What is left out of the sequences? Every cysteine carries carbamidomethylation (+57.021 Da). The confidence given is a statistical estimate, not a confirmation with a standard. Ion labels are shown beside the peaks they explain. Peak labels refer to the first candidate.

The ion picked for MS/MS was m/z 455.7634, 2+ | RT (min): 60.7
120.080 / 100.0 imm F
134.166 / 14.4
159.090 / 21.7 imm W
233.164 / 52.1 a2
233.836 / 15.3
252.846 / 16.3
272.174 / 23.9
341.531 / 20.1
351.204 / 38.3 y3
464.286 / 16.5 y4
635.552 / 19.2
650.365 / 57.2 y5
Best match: FLWLFGK
Posterior probability: 70%
Runners-up: FIWIFGK - 25%
Mass alone cannot separate the I and L versions.
Measured neutral mass: 909.512 Da

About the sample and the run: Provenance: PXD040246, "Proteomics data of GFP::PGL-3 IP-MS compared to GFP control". The origin of the sample is Caenorhabditis elegans. Conditions of this sample: material: embryos; treatment: heat stress (26 °C); extract: GFP-Trap immunoprecipitation. Protease used: trypsin. Mass spectrometer: Orbitrap Exploris 480. Fragmentation method: HCD.